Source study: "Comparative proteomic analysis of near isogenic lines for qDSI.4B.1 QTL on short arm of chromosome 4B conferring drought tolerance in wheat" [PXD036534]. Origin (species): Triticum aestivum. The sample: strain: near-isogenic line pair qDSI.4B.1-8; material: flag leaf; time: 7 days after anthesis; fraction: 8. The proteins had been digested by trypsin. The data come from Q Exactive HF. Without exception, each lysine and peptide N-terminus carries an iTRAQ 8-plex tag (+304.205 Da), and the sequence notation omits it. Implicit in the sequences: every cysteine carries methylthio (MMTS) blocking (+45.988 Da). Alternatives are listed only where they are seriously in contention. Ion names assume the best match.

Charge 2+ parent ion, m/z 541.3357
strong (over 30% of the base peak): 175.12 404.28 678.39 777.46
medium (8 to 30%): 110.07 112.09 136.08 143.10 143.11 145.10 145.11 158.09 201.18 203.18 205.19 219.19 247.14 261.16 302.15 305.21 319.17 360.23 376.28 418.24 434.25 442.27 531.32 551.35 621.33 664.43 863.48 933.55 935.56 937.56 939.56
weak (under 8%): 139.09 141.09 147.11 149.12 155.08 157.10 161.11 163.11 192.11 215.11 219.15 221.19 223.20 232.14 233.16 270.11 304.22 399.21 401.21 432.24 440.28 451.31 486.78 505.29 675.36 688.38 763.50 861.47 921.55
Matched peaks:
175.12: y1 +R
232.14: y2 +G
319.17: y3 +S
418.24: y4 +V
531.32: y5 +I
678.39: y6 +F
404.28: b1 +V
551.35: b2 +F
664.43: b3 +I
763.50: b4 +V
158.09: y1-NH3
215.11: y2-NH3
302.15: y3-NH3
401.21: y4-NH3
376.28: a1
360.23: internal-FIV
112.09: imm R-NH3
Leading candidate: VFIVSGR
Probability: 0.50
Lower-ranked matches: VFLVSGR (0.50)